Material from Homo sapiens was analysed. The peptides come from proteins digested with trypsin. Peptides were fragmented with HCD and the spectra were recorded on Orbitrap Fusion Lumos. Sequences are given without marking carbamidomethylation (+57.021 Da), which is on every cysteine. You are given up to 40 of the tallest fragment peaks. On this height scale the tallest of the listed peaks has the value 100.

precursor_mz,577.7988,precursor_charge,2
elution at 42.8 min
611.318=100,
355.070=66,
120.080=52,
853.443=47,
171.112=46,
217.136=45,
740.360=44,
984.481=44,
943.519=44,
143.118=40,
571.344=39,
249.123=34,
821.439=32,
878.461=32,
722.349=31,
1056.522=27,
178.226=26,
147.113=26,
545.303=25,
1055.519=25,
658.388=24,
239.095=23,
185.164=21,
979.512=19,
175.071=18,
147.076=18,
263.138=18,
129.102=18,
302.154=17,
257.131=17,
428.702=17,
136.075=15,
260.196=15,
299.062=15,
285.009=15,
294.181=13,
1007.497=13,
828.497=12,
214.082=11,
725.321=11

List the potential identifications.
- VAMIEPGYFK: 0.99

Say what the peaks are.
611.318 (y5), 120.080 (immonium F), 853.443 (y7), 171.112 (b2), 740.360 (y6), 984.481 (y8), 143.118 (a2), 722.349 (y6-H2O), 1056.522 (y9 isotope), 147.113 (y1), 1055.519 (y9), 129.102 (y1-H2O), 302.154 (b3), 136.075 (immonium Y), 294.181 (y2)

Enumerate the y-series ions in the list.
y1, y2, y5, y6, y7, y8 and y9.

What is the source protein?
Retinol dehydrogenase 16 (RDH16, O75452), residues 201 to 210.